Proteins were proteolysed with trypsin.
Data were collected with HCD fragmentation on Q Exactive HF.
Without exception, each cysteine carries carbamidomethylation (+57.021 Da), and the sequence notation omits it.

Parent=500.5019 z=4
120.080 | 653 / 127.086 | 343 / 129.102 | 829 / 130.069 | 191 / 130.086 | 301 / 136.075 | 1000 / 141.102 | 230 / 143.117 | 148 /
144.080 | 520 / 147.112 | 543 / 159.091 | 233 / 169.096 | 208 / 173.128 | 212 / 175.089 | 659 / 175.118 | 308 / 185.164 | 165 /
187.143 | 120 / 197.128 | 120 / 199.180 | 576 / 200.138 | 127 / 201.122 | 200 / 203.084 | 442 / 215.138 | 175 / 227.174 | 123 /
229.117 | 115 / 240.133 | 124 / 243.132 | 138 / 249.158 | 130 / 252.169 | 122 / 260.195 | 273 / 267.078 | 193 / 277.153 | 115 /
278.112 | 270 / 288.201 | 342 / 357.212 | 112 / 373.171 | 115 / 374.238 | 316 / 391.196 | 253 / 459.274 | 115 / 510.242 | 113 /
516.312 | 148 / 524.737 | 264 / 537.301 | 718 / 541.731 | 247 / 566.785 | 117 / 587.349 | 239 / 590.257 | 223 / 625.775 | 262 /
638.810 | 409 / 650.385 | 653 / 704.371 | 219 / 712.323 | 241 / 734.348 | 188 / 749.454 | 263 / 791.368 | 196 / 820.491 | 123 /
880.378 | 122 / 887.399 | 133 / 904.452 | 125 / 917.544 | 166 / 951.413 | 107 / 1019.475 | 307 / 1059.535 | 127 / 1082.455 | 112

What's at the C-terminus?
K, that is, lysine.

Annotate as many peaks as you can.
129.102 is y1-H2O, 130.086 is y1-NH3, 136.075 is imm Y, 147.112 is y1, 175.089 is a2, 203.084 is b2, 260.195 is y2, 357.212 is y3-NH3, 374.238 is y3, 391.196 is internal LYN, 459.274 is y8 2+, 537.301 is y4, 541.731 is b9 2+, 590.257 is b10 2+, 625.775 is b11 2+, 650.385 is y5, 749.454 is y6, 820.491 is y7, 917.544 is y8, 1082.455 is b9

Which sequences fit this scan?
1. MAMMTHLHEPAVLYNLK	99%

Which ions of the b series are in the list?
b2, b9, b10 and b11.